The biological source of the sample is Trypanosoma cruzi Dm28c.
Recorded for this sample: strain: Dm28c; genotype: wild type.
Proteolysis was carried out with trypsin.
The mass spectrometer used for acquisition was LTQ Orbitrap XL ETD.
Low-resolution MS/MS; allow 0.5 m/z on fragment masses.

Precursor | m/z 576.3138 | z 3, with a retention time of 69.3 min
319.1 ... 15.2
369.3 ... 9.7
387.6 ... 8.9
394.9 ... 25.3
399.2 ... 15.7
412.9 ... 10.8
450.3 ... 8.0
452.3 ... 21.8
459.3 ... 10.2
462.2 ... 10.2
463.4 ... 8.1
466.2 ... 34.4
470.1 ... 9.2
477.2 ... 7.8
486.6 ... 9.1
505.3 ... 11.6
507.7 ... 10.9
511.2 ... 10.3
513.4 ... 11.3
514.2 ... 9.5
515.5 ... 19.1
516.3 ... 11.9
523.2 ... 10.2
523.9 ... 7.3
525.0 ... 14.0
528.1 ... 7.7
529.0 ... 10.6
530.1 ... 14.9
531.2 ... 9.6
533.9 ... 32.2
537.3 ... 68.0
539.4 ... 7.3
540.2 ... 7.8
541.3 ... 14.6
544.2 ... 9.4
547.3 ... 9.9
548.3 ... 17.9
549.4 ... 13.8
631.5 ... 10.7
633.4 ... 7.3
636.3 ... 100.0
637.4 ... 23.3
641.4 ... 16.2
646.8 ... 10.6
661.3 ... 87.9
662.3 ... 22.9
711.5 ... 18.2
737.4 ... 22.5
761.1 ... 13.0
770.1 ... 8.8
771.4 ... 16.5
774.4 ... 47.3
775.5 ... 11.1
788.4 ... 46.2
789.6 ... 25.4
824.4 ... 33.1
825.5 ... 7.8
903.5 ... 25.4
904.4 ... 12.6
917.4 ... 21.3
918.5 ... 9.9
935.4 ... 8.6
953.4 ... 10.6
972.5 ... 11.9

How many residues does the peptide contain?
A total of 16 residues.

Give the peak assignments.
319.1 is y3, 369.3 is y7^2, 399.2 is b4, 412.9 is y8^2, 452.3 is b8^2, 466.2 is y4, 477.2 is y9^2, 533.9 is y10^2, 537.3 is b10-H2O^2, 631.5 is b12^2, 633.4 is a6, 636.3 is y6, 637.4 is y6 13C, 661.3 is b6, 662.3 is b6 13C, 737.4 is y7, 774.4 is b7, 775.5 is b7 13C, 824.4 is y8, 825.5 is y8 13C, 903.5 is b8, 904.4 is b8 13C, 953.4 is y9, 972.5 is b9-H2O

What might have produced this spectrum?
1. LGVEYVIESTGLFTAK - 99%

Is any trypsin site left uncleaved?
No.

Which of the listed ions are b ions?
b4, b6, b7, b8 and b12.

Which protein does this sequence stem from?
Glyceraldehyde-3-phosphate dehydrogenase, glycosomal (P22513), residues 102 to 117; the same sequence is also encoded elsewhere (other genes: 8).